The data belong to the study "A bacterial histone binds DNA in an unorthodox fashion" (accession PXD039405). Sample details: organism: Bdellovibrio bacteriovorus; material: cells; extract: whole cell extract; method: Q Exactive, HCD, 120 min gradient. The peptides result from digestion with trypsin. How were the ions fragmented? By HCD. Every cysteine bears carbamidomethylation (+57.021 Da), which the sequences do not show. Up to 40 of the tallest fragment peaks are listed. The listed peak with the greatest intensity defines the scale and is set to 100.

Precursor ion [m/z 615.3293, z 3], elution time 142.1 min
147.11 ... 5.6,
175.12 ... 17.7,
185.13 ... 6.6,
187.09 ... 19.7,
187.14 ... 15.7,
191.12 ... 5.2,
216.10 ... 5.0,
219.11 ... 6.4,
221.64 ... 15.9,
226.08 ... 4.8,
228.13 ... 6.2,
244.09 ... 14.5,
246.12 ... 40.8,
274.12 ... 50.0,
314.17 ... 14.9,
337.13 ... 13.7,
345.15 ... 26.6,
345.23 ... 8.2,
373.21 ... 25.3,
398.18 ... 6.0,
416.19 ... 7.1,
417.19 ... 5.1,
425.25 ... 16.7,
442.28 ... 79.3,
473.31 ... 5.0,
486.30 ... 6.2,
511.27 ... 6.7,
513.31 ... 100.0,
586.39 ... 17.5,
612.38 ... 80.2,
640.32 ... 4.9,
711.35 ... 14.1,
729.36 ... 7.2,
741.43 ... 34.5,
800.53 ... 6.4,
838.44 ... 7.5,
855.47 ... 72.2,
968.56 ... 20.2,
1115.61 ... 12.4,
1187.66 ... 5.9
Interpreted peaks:
175.12	y1 +R
345.23	y3 +VA
442.28	y4 +P
221.64	y4^2
513.31	y5 +A
612.38	y6 +V
741.43	y7 +E
855.47	y8 +N
968.56	y9 +L
274.12	b2 +SW
345.15	b3 +A
416.19	b4 +A
729.36	b7 +LEA
425.25	y4-NH3
838.44	y8-NH3
398.18	b4-H2O
511.27	b5-H2O
640.32	b6-H2O
711.35	b7-H2O
246.12	a2
185.13	AL internal
191.12	AF-CO internal
216.10	NE-CO internal
219.11	AF internal
226.08	NE-H2O internal
228.13	LN internal
244.09	NE internal
314.17	ALE internal
Candidate: SWAALEAFLNEVAPVAR
Reliability: 99%
Other contenders: -
Calculated monoisotopic mass: 1842.9628 Da; Mass error: +1.8 ppm; Bonds covered: 12 of 16; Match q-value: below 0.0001; Source protein: Dienelactone hydrolase family protein (Bd0982, Q6MP81); Position in protein: 246-262; Observed mass: 1842.966 Da; Order taken from the database: S1-W2, L5-A7, V15-A16